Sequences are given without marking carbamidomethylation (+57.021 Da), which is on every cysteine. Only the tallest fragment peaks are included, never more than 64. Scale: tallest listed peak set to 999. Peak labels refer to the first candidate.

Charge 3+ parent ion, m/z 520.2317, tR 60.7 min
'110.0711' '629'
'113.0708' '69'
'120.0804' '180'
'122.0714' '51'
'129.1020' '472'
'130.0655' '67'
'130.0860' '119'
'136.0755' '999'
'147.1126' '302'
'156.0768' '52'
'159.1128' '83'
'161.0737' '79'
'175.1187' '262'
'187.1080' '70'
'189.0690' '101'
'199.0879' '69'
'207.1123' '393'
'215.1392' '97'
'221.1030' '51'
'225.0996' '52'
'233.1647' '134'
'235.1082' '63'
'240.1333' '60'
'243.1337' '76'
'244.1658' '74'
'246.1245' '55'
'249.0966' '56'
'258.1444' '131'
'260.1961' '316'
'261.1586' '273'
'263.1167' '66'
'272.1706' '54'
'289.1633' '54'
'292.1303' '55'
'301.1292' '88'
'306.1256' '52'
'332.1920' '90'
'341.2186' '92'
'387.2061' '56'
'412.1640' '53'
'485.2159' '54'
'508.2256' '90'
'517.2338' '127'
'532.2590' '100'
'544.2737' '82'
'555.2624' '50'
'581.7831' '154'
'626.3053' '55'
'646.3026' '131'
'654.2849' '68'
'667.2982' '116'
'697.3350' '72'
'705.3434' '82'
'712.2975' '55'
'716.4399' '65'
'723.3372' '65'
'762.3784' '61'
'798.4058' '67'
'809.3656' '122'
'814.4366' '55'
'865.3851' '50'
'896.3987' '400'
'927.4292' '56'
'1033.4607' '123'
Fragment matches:
- y1, 175.1187
- y2, 289.1633
- y4, 532.2590
- y5, 646.3026
- y6, 809.3656
- y7, 896.3987
- y8, 1033.4607
- y8++, 517.2338
- b2, 235.1082
- y10-NH3++, 654.2849
- b4-H2O, 508.2256
- a2, 207.1123
- int(HS), 225.0996
- int(YQ), 292.1303
- int(YH), 301.1292
- imm. H, 110.0711
- imm. Y, 136.0755
Peptide candidates:
#1 AYQYHSYNGWNR	confident, 99%
Modifications: none
Elemental formula: C71H91N21O20
Calculated mass: 1557.6749 Da
Explained intensity: 45%
Cleavages seen: 8 of 11
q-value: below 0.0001
Order taken from the database: A1-Y2, Q3-Y4, G9-W10

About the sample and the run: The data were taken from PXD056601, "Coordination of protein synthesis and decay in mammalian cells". The sample was prepared from Mus musculus. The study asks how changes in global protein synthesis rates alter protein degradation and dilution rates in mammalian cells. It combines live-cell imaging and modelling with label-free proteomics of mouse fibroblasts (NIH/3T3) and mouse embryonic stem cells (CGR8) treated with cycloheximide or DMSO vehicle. Protein cleavage by trypsin. Fragmentation: HCD; instrument: Orbitrap Exploris 480.